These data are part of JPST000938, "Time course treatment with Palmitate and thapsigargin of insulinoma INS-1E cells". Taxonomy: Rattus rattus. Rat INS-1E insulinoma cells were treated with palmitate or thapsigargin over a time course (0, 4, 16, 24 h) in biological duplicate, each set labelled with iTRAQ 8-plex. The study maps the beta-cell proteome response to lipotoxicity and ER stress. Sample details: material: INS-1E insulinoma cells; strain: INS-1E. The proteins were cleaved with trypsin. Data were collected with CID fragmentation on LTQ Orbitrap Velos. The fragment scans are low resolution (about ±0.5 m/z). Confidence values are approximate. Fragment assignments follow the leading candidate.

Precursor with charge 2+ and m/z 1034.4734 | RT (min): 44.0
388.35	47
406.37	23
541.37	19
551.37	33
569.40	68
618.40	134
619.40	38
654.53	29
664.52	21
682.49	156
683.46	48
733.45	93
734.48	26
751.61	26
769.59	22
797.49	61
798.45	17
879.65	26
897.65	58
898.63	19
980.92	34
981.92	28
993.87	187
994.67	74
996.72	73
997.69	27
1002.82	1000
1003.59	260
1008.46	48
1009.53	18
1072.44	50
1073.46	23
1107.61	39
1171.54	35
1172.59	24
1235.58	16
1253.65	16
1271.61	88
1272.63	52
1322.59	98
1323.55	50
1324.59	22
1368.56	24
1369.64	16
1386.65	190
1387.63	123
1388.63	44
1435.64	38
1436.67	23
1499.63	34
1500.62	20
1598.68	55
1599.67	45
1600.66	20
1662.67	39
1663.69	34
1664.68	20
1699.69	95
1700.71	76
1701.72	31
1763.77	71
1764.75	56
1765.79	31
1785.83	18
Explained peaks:
y11 or b9: 1386.65
b3 or y5: 682.49
b8: 1271.61
b6: 996.72
b2: 569.40
y6: 797.49
b5: 897.65
b8+i: 1272.63
y8: 1072.44
y13: 1662.67
y9: 1171.54
y12: 1499.63
y13+i: 1663.69
b2-H2O: 551.37
a3: 654.53
b6+i: 997.69
b5-H2O: 879.65
b4-H2O: 751.61
y9+i: 1172.59
y8+i: 1073.46
b1: 406.37
b4: 769.59
y12+i: 1500.62
a2: 541.37
b5+i: 898.63
y6+i: 798.45
b8-H2O: 1253.65
Hits:
1. [+304.2054]-TYISQVC[+57.0215]DDTM[+15.9949]VC[+57.0215]R, 0.99
PTMs: an iTRAQ 8-plex tag on the N-terminus, carbamidomethylation on C7, oxidation on M11 and carbamidomethylation on C13; Calculated monoisotopic mass: 2066.9378 Da; Bond coverage: 6 of 13; Protein match: Armadillo repeat-containing X-linked protein 1 (Armcx1, Q5U310); Protein positions: 294-307; Neutral mass: 2066.932 Da